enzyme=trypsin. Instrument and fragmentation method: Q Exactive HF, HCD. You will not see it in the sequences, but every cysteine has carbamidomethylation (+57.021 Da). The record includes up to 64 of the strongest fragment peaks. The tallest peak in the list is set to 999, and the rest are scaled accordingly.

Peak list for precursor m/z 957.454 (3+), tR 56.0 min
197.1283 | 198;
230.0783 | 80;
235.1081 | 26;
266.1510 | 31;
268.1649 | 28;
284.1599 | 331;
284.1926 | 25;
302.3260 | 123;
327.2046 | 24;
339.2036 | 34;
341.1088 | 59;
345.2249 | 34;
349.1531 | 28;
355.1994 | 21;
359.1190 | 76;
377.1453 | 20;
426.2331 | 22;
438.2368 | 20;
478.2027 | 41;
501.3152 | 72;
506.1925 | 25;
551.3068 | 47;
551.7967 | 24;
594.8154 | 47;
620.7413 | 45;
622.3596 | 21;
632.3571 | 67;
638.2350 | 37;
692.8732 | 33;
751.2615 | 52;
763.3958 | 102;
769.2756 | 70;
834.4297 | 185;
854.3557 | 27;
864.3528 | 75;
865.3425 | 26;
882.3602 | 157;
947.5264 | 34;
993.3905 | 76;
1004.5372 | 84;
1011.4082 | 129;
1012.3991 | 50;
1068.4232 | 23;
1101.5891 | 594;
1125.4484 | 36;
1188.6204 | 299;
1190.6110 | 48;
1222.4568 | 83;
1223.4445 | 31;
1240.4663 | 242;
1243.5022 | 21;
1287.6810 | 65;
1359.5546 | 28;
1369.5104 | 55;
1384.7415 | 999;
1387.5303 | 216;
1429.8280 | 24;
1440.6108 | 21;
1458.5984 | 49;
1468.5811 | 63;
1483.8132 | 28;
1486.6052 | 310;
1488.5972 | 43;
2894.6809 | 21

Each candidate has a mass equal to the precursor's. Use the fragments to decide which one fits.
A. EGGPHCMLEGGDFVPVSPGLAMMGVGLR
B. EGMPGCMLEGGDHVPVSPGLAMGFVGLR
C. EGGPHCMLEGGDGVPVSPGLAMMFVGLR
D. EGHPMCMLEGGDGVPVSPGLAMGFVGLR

The answer is EGGPHCMLEGGDFVPVSPGLAMMGVGLR, option A. Matching b and y ions: 26 for A, 1 for B, 10 for C and 1 for D.

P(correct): 0.99
Fragment annotation: 197.1283 = internal-VP, 230.0783 = internal-GGD, 266.1510 = internal-PVS-H2O, 268.1649 = internal-PGL, 284.1599 = internal-PVS, 327.2046 = internal-GVGL, 339.2036 = internal-PGLA, 345.2249 = y3, 355.1994 = internal-SPGL, 359.1190 = internal-EGGD, 377.1453 = internal-GGDF, 438.2368 = internal-PVSPG, 478.2027 = b5, 501.3152 = y5, 551.3068 = y11^2, 594.8154 = y12^2, 620.7413 = b12^2, 632.3571 = y6, 638.2350 = b6, 692.8732 = y14^2, 751.2615 = b7-H2O, 763.3958 = y7, 769.2756 = b7, 834.4297 = y8, 864.3528 = b8-H2O, 882.3602 = b8, 947.5264 = y9, 993.3905 = b9-H2O, 1004.5372 = y10, 1011.4082 = b9, 1068.4232 = b10, 1101.5891 = y11, 1125.4484 = b11, 1188.6204 = y12, 1222.4568 = b12-H2O, 1240.4663 = b12, 1287.6810 = y13, 1359.5546 = a13, 1384.7415 = y14, 1387.5303 = b13, 1468.5811 = b14-H2O, 1483.8132 = y15, 1486.6052 = b14